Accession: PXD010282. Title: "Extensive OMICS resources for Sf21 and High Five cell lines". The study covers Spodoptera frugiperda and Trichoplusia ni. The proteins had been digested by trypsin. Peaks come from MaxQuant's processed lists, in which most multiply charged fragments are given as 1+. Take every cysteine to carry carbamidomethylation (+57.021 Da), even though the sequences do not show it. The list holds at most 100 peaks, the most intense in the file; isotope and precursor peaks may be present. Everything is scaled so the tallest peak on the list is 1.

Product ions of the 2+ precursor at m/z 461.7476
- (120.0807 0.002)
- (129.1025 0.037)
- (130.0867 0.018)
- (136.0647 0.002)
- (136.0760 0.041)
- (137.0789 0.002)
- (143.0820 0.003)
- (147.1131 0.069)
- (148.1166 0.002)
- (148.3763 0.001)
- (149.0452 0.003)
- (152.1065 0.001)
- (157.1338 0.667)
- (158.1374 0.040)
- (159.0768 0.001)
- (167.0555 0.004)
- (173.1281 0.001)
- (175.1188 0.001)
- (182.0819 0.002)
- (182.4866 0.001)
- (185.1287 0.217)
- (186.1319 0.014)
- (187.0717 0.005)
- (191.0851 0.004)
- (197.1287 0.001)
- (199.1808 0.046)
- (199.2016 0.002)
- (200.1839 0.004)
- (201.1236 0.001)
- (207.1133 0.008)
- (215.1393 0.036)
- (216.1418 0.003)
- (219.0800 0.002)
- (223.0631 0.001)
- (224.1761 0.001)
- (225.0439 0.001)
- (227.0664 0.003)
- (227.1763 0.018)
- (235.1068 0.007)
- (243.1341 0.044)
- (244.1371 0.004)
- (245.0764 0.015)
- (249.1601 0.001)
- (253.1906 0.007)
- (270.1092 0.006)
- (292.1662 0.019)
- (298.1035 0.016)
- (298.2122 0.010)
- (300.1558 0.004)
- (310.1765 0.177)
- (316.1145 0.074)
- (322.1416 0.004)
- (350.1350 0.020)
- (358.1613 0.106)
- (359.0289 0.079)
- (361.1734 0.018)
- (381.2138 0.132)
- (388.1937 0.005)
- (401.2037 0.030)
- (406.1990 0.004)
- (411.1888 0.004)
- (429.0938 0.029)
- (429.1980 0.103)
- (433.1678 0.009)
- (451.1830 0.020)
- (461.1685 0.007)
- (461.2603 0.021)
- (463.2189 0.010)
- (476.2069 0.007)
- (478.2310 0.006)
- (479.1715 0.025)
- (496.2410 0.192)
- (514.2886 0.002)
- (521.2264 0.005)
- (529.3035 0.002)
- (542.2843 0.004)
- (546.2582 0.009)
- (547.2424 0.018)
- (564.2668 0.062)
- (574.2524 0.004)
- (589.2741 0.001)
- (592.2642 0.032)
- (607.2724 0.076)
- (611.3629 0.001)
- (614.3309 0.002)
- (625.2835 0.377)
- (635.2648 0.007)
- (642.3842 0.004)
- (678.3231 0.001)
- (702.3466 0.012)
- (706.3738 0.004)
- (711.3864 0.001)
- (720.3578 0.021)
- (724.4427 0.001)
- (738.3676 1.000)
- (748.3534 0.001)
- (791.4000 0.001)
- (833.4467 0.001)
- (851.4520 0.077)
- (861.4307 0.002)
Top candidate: ALLEDAYK (0.99)
PTMs: none | Intensity explained: 89% | Bond coverage: 7 of 7 | Precursor neutral mass: 921.481 Da | Stretches of unproven order: none
Ion assignments: 129.10 y1-H2O, 130.09 y1-NH3, 136.08 imm. Y, 137.08 imm. Y 13C, 147.11 y1, 148.12 y1 13C, 157.13 a2, 158.14 a2 13C, 159.08 internal DA-CO, 185.13 b2, 186.13 b2 13C, 187.07 internal DA, 199.18 internal LL-CO, 200.18 internal LL-CO 13C, 207.11 internal AY-CO, 215.14 internal LE-CO, 216.14 internal LE-CO 13C, 227.07 internal ED-H2O, 227.18 internal LL, 235.11 internal AY, 243.13 internal LE, 244.14 internal LE 13C, 245.08 internal ED, 292.17 y2-H2O, 298.10 internal EDA-H2O, 298.21 b3, 310.18 y2, 316.11 internal EDA, 350.14 internal DAY, 358.16 internal LED, 361.17 y6-NH3++, 381.21 y3, 429.20 internal LEDA, 478.23 y4-H2O, 496.24 y4, 514.29 a5, 542.28 b5, 607.27 y5-H2O, 625.28 y5, 720.36 y6-H2O, 738.37 y6, 833.45 y7-H2O, 851.45 y7